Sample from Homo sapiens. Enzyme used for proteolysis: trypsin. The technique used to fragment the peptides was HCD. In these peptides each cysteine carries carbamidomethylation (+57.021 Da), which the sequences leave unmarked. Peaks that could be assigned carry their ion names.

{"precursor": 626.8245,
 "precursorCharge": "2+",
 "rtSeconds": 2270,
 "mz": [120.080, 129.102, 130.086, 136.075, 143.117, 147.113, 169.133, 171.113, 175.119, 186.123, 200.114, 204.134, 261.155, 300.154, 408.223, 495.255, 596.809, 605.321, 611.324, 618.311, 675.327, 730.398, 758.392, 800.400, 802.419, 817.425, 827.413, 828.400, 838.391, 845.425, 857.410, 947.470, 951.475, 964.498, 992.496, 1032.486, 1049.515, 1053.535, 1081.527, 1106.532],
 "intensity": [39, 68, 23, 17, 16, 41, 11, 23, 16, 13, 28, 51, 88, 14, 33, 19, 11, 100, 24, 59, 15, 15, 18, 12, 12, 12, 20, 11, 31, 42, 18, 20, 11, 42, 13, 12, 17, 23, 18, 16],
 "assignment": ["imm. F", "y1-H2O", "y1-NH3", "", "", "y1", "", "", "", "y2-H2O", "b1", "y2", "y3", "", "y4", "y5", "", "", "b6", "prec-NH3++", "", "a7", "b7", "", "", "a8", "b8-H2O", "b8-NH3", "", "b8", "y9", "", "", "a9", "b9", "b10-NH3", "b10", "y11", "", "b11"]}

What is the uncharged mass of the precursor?
1251.634 Da, i.e. (m/z − 1.00728) × 2.

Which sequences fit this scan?
[+43.0058]-RPVGASFSFGGK
Confidence in the match: secure
Alternatives: none

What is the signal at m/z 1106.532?
At m/z 1106.532 the ion is b11, which denotes the first 11 residues (RPVGASFSFGG), charge 1+.

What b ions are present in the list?
b1, b6, b7, b8, b9, b10 and b11.

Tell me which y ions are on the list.
y1, y2, y3, y4, y5, y9 and y11.